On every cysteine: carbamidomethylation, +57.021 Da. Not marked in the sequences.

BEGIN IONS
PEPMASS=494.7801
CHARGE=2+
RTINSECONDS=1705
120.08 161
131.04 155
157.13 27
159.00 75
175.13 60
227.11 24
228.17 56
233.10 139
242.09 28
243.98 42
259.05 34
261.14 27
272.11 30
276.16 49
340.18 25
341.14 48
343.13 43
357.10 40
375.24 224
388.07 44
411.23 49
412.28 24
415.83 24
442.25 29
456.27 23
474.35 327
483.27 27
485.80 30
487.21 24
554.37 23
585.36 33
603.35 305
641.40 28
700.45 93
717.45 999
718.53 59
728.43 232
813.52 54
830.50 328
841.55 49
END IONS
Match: FLSSAAAVSK[Label:13C(6)15N(2)] [fairly confident]
Theoretical neutral mass: 987.5480 Da; Measured neutral mass: 987.546 Da
Peak annotations: a_2 233.10; y_2 242.09; b_2 261.14; y_3 341.14; y_5 483.27; precursor-H2O^2 485.80; y_6 554.37; y_7 641.40; y_8 728.43; y_9 841.55

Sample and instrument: This sample is of Homo sapiens origin. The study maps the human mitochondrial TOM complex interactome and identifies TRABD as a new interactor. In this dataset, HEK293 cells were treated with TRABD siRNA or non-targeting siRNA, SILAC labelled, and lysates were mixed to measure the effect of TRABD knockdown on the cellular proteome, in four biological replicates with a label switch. Sample conditions: strain: HEK293 Flp-In T-REx; material: whole cell lysate; medium: SILAC DMEM high glucose with 10% dialyzed FBS; time: 72 h after siRNA transfection; silac mix: TRABD siRNA versus non-targeting siRNA. For digestion, trypsin was used. The instrument in this experiment was Orbitrap Ascend; ions were fragmented by HCD. Low-resolution MS/MS; allow 0.5 m/z on fragment masses.